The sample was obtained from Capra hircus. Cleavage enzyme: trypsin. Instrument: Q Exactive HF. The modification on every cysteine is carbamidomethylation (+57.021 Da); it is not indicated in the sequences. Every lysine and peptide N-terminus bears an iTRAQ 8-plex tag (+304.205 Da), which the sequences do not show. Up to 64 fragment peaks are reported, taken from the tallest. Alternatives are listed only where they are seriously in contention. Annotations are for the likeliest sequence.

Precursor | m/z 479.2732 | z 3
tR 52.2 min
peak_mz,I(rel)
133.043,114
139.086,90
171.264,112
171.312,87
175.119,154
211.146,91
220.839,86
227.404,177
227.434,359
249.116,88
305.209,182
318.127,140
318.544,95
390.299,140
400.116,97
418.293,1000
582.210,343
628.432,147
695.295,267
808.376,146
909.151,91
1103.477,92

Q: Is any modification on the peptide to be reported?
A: None to report.

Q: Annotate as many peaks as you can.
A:
- y1+, 175.119
- y4+, 582.210
- y5+, 695.295
- y6+, 808.376
- b1+, 418.293
- b3+, 628.432
- a1+, 390.299
- Imm-C(cam), 133.043
- whole tag, 305.209

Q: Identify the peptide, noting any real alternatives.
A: LPLLLSCCR
Probability: 99%

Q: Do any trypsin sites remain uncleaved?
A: Missed cleavages: none.